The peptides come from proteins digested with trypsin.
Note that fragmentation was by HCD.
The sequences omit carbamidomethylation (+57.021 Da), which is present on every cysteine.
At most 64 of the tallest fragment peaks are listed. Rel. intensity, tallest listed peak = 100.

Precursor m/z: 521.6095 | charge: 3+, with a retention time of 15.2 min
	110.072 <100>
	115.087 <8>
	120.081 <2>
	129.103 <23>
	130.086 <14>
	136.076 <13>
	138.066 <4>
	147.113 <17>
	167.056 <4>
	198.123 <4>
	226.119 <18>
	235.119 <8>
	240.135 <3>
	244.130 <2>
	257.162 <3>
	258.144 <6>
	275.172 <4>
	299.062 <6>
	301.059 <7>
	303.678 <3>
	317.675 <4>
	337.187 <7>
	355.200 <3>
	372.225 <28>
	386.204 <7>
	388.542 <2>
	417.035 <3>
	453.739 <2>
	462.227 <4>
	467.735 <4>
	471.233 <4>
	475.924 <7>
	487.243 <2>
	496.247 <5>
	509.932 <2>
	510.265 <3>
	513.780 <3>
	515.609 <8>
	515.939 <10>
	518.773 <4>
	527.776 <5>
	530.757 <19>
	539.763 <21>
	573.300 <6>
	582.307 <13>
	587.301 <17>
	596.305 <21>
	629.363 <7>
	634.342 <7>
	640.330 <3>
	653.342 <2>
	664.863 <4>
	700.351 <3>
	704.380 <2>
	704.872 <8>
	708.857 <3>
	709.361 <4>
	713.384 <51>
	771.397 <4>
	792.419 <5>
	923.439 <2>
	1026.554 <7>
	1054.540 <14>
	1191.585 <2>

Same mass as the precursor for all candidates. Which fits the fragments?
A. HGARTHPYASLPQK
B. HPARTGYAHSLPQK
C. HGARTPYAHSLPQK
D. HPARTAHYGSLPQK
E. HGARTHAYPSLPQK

The answer is HPARTAHYGSLPQK, option D.

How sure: 0.99
Labelled peaks: y1 = 147.113, y2 = 275.172, y3 = 372.225, y6 = 629.363, y7 = 792.419, y12(2+) = 664.863, y13(2+) = 713.384, y13(3+) = 475.924, b2 = 235.119, b6 = 634.342, b6(2+) = 317.675, b7 = 771.397, b7(2+) = 386.204, b8(2+) = 467.735, b9(2+) = 496.247, b10(2+) = 539.763, b11(2+) = 596.305, b13(2+) = 708.857, y1-H2O = 129.103, y1-NH3 = 130.086, y2-H2O = 257.162, y2-NH3 = 258.144, y3-NH3 = 355.200, y13-H2O(2+) = 704.380, y13-NH3(2+) = 704.872, b9-H2O(2+) = 487.243, b10-H2O(2+) = 530.757, b11-H2O(2+) = 587.301, b13-NH3(2+) = 700.351, parent-H2O(3+) = 515.609, parent-NH3(3+) = 515.939, PQ-CO internal = 198.123, PQ internal = 226.119, imm H = 110.072, imm Y = 136.076, b13(2+) isotope = 709.361